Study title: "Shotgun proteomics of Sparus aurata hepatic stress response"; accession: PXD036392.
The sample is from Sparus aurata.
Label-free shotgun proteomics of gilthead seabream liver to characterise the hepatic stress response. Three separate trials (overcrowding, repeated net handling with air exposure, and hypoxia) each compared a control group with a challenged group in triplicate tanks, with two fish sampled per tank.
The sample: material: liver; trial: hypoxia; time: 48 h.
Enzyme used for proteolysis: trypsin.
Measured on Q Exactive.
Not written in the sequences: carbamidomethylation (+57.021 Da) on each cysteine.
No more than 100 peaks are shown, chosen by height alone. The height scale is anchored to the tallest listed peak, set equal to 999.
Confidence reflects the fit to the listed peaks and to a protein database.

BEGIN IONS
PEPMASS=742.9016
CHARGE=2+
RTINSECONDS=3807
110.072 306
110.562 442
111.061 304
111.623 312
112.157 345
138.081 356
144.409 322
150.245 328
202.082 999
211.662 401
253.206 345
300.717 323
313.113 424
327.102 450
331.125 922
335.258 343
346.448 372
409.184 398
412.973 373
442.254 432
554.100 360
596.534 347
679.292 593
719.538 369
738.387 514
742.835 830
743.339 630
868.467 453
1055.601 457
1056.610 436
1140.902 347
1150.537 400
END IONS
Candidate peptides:
1. NSEVAVQSPILAEK: 60%
2. anything else: 40%
Ion assignments:
b2: 202.082
b3-H2O: 313.113
b3: 331.125
y8-NH3: 868.467
y10: 1055.601
y10 13C: 1056.610